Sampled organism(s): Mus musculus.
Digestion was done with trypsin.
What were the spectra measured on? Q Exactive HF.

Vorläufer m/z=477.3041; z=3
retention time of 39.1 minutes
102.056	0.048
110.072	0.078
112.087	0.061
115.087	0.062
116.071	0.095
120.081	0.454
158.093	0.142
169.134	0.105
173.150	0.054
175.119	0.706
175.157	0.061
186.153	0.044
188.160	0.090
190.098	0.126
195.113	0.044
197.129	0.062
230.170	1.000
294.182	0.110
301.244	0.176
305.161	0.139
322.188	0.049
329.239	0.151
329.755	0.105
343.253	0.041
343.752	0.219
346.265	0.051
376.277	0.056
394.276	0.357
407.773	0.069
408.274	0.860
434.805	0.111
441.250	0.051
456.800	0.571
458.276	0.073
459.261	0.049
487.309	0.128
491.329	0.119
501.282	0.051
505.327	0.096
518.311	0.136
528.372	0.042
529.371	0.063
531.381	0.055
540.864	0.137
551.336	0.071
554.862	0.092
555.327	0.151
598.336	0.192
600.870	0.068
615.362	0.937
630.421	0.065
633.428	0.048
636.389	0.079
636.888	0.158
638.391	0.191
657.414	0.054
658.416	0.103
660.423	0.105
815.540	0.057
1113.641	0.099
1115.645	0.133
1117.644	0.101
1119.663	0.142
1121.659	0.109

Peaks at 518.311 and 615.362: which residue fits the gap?
gap=97.051; residue=proline (P); residue mass=97.053

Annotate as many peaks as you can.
{"175.119": "y1 +R", "322.188": "y2 +F", "518.311": "y4 +PV", "615.362": "y5 +P", "551.336": "y7^2+ +K(+229.16)E", "329.239": "b1 +(+229.16)-V", "343.752": "b2^2+ +K(+229.16)", "815.540": "b3 +E", "408.274": "b3^2+", "456.800": "b4^2+ +P", "505.327": "b5^2+ +P", "554.862": "b6^2+ +V", "158.093": "y1-NH3", "305.161": "y2-NH3", "501.282": "y4-NH3", "598.336": "y5-NH3", "301.244": "a1", "169.134": "int(PV-CO)", "195.113": "int(PP)", "197.129": "int(PV)", "294.182": "int(PPV)", "441.250": "int(PPVF)", "487.309": "int(K(+229.16)E)", "102.056": "imm E", "112.087": "imm R-NH3", "120.081": "imm F", "230.170": "cleaved tag"}

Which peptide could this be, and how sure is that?
(+229.16)-VK(+229.16)EPPVFR, confident

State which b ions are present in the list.
b1, b2, b3, b4, b5 and b6.

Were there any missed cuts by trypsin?
missed=1; after K2.

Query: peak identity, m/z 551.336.
m/z 551.336 represents y7^2+, namely the last 7 residues (KEPPVFR), charge 2+.

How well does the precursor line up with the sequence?
The m/z calculates to 477.3026, so the error is +3.2 ppm.